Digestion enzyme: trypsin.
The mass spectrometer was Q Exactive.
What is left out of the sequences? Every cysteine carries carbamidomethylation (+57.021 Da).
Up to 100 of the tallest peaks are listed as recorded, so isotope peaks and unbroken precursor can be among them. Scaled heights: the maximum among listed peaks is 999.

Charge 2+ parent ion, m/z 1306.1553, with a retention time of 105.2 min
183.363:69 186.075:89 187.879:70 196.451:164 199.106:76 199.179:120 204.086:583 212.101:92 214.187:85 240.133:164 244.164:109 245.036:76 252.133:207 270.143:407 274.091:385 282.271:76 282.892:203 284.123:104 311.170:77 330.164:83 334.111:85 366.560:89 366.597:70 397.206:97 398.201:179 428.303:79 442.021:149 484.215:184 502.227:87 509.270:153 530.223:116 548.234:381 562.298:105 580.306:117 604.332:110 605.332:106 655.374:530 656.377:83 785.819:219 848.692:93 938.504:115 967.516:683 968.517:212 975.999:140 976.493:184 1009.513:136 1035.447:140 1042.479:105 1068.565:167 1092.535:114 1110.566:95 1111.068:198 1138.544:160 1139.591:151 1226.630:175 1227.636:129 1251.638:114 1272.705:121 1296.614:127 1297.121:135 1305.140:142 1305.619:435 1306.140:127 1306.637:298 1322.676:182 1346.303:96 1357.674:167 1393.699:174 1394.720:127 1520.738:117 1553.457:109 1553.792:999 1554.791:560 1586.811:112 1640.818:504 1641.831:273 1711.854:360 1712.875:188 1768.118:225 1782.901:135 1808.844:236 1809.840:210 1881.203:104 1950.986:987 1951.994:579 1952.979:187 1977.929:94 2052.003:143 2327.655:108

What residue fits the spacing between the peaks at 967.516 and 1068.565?
gap=101.049; residue=threonine (T); residue mass=101.048

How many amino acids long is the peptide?
Number of residues: 26.

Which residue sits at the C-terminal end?
Residue: lysine (K).

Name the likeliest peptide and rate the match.
* YDIPATPAAASPVMSATPSQPLNSPK 0.99

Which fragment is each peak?
y15	1553.792
y20	1950.986
y9	967.516
y20 isotope	1951.994
y15 isotope	1554.791
y6	655.374
y16	1640.818
internal PAT	270.143
y17	1711.854
y16 isotope	1641.831
y9 isotope	968.517
internal PAT-18	252.133
y23(2+) isotope	1111.068
y20(2+) isotope	976.493
internal PAAAS	398.201
y12	1226.630
y10	1068.565
y13	1357.674
internal PAA	240.133
internal PLNSP	509.270
y11	1139.591
y20(2+)	975.999
y18	1782.901
y12 isotope	1227.636
y2	244.164
internal DIPA	397.206
y23(2+)	1110.566
y6 isotope	656.377
internal PAAA	311.170

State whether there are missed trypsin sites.
None.

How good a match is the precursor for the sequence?
By calculation the m/z is 1306.1573, which means an error of -1.5 ppm.